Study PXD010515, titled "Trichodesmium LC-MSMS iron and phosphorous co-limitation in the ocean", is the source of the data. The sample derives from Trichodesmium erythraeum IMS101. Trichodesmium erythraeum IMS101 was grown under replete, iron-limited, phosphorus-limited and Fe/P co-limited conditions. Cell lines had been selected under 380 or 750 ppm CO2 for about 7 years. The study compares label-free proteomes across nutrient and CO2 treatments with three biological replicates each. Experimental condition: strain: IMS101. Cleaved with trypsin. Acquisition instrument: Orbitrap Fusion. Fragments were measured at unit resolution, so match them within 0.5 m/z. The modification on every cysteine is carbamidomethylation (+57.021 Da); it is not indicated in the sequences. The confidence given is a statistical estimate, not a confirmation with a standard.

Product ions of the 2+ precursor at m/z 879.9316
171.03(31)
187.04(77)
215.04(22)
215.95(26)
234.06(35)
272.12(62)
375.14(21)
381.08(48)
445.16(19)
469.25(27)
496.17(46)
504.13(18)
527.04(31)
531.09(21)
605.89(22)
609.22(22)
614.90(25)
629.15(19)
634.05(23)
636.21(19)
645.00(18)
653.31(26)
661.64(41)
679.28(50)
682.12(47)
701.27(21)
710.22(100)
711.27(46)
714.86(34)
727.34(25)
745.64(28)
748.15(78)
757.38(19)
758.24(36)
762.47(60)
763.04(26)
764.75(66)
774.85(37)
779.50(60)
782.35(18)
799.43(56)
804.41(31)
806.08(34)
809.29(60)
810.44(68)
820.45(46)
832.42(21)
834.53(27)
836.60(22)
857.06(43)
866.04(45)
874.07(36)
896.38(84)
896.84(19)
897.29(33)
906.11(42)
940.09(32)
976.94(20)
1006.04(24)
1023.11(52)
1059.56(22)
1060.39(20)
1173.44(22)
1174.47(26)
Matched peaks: 710.22 (y6) | 896.38 (y8) | 187.04 (a2) | 272.12 (b3) | 809.29 (y7) | 381.08 (y3) | 682.12 (b7-H2O) | 496.17 (y4) | 711.27 (y6 13C) | 234.06 (y2) | 215.95 (y2-H2O) | 1059.56 (y9) | 609.22 (y5) | 1173.44 (y10) | 215.04 (b2)
Putative peptide: TLGAENNYSVTLDFSK, probability 99%
Modifications: none
Formula: C77H119N19O28
Calculated mass: 1757.8472 Da
Precursor mass error: +0.8 ppm
Explained intensity: 31%
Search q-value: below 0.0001
Taxon: Trichodesmium erythraeum
Order not shown by the fragments: T1-L2, A4-N6, S15-K16